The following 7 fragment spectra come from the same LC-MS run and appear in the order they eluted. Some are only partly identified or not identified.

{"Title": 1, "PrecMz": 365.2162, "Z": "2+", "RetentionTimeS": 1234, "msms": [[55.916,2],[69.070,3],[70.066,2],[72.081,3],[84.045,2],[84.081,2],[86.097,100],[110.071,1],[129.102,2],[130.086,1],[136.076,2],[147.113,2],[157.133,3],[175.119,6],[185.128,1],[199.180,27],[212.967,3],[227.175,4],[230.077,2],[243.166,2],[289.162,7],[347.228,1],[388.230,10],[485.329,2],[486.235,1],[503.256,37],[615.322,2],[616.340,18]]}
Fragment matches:
175.119  y1 +R
388.230  y4 +AAA
503.256  y5 +D
616.340  y6 +L
227.175  b2 +LL
486.235  y5-NH3
199.180  a2
86.097  Imm-L/I
Best match: LLDAAAR [95%]
Protein: Oxysterol-binding protein (OSBP2, A0A3Q1MPZ5) | Taxon: Bos taurus | Residues whose order the peaks leave open: none

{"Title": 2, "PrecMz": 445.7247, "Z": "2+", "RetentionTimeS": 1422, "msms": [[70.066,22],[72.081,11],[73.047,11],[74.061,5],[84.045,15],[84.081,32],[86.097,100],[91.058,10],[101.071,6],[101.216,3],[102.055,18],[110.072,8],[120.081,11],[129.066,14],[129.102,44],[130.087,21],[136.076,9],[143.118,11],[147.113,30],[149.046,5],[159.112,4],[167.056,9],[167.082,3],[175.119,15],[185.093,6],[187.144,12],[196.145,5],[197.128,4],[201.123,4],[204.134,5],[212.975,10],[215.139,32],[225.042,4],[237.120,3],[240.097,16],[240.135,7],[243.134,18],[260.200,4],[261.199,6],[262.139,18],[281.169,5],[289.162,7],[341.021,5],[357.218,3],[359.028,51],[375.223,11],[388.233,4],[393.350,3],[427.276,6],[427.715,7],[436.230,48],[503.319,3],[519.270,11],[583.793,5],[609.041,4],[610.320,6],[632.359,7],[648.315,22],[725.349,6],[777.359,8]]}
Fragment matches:
175.119  y1 +R
289.162  y2 +N
388.233  y3 +V
519.270  y4 +M
648.315  y5 +E
777.359  y6 +E
243.134  b2 +LE
215.139  a2
72.081  Imm-V
84.045  Imm-E-H2O
86.097  Imm-L/I
102.055  Imm-E
Best match: LEEMVNR [99%]
Protein: Tumor susceptibility 101 (TSG101, A0AAA9SNC1) | Taxon: Bos taurus | Residues whose order the peaks leave open: none

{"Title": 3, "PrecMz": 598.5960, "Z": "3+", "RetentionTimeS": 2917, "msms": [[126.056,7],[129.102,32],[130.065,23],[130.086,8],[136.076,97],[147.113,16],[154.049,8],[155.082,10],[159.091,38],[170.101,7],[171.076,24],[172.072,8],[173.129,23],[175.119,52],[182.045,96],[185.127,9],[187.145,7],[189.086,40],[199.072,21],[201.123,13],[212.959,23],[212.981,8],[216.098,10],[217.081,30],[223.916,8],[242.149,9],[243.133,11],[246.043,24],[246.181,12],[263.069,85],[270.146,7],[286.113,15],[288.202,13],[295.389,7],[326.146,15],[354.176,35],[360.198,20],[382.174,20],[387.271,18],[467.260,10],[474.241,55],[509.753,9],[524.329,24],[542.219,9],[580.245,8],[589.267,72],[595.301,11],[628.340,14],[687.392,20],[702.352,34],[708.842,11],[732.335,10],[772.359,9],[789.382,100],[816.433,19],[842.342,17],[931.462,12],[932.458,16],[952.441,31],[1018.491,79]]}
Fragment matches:
175.119  y1 +R
360.198  y4 +GGA
474.241  y5 +N
589.267  y6 +D
702.352  y7 +L
789.382  y8 +S
952.441  y9 +Y
732.335  y14++
217.081  b2 +SE
542.219  b7
842.342  b9 +NW
772.359  y8-NH3
199.072  b2-H2O
189.086  a2
155.082  internal-GP
172.072  internal-GN
173.129  internal-SL-CO
201.123  internal-SL
326.146  internal-PGGN
136.076  Imm-Y
159.091  Imm-W
Best match: SEGGPGGNWYSLDNGGAR [90%]
Protein: Cation-independent mannose-6-phosphate receptor (IGF2R, P08169) | Taxon: Bos taurus | Residues whose order the peaks leave open: S1-E2, P5-G7, N8-W9, G15-A17
Further peaks fit a co-eluting peptide: DM(ox)LGGNGISDEYHVIR (3+, m/z 597.95): b2 263.069, y2 288.202, y3 387.271, y4 524.329, y5 687.392, y6 816.433, y7 931.462, y8 1018.491

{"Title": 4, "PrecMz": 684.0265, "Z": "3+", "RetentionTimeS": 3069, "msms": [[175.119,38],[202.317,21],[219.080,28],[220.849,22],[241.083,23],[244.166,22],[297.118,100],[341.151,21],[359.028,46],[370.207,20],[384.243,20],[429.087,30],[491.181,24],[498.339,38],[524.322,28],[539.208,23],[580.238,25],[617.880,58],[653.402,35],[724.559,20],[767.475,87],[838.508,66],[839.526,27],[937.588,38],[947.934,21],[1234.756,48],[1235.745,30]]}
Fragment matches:
244.166  y2 +PK
767.475  y7
384.243  y7++
838.508  y8 +A
937.588  y9 +V
1234.756  y12 +PSL
617.880  y12++
653.402  y13++ +A
297.118  b3 +(pyro)-QGQ
580.238  b6-H2O
219.080  internal-AM(ox)
524.322  internal-PALNK
Best match: (pyro)-QGQETAM(ox)APSLVAPALNKPK [90%]
Protein: Microtubule-associated protein RP/EB family member 1 (MAPRE1, Q3ZBD9) | Taxon: Bos taurus | Residues whose order the peaks leave open: Q1-Q3, E4-M7, P9-L11, P14-K18, P19-K20

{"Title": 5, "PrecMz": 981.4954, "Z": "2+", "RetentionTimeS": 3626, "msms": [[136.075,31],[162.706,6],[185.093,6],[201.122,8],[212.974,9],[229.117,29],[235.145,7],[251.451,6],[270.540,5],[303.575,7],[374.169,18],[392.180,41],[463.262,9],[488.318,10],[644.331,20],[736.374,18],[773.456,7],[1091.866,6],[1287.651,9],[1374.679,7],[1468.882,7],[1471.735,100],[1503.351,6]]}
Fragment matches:
488.318  y4
773.456  y7 +AVD
1287.651  y12
644.331  y12++
1374.679  y13 +S
1471.735  y14 +P
736.374  y14++
229.117  b2 +EV
392.180  b3 +Y
374.169  b3-H2O
201.122  a2
185.093  internal-PS
136.075  Imm-Y
Best match: EVYVPSPSNSEAVDLVTR [90%]
Protein: Large ribosomal subunit protein bL27m (MRPL27, Q32PC3) | Taxon: Bos taurus | Residues whose order the peaks leave open: E1-V2, P7-E11, A12-D14, L15-R18

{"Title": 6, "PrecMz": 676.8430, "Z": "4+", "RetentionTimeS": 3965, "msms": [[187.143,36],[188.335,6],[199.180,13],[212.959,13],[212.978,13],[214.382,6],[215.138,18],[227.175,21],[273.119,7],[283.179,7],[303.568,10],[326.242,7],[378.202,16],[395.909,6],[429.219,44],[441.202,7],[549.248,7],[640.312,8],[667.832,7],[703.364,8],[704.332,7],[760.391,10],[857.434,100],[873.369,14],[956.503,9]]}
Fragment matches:
703.364  y7
760.391  y8 +G
857.434  y9 +P
429.219  y9++
956.503  y10 +V
215.138  b2 +TI
378.202  b3 +Y
187.143  a2
273.119  internal-SGQ
Best match: TIYISGQLGM(ox)DPASGQLVPGGVAEEAK [60%]

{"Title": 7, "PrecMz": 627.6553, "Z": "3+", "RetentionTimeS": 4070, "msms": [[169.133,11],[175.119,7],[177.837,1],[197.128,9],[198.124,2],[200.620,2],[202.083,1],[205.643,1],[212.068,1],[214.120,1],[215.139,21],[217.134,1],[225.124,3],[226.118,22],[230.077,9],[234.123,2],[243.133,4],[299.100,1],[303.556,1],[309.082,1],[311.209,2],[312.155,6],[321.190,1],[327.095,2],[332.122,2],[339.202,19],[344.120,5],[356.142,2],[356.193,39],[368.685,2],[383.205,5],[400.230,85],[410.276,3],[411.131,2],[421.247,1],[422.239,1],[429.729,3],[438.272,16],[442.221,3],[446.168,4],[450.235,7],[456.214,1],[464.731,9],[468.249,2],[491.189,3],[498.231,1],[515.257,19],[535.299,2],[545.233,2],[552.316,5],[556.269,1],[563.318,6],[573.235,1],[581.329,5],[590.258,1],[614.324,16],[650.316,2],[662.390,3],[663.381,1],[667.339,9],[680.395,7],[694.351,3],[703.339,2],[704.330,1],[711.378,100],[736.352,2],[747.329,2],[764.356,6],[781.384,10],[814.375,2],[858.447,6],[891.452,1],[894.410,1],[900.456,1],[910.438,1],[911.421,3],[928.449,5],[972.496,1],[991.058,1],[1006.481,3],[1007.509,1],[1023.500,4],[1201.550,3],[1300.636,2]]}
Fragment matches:
175.119  y1 +R
400.230  y3 +PQ
200.620  y3++
515.257  y4 +D
614.324  y5 +V
711.378  y6 +P
356.193  y6++
858.447  y7 +F
429.729  y7++
972.496  y8 +N
1201.550  y10 +ND
1300.636  y11 +V
243.133  b2 +EL
468.249  b4 +PQ
581.329  b5 +L
680.395  b6 +V
1023.500  b9 +NDN
383.205  y3-NH3
498.231  y4-NH3
694.351  y6-NH3
225.124  b2-H2O
450.235  b4-H2O
563.318  b5-H2O
662.390  b6-H2O
891.452  b8-H2O
1006.481  b9-NH3
215.139  a2
169.133  internal-PV-CO
197.128  internal-PV
198.124  internal-PQ-CO
202.083  internal-ND-CO
214.120  internal-VN
226.118  internal-PQ
230.077  internal-ND
312.155  internal-PVD
339.202  internal-LPQ
344.120  internal-NDN
438.272  internal-PQLV
491.189  internal-NDNF
552.316  internal-PQLVN
667.339  internal-PQLVND
Best match: ELPQLVNDNFPVDPQR [99%]
Protein: S-formylglutathione hydrolase (ESD, Q08E20) | Taxon: Bos taurus | Residues whose order the peaks leave open: E1-L2, P3-Q4, N7-D8, P14-Q15

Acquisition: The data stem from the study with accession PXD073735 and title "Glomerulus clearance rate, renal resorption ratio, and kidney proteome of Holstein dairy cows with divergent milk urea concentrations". Source species: Bos taurus. Recorded for this sample: strain: German Holstein; material: kidney cortex and medulla; medium: total mixed ration, 15% crude protein. Proteins were digested with trypsin. These spectra were measured on Q Exactive HF.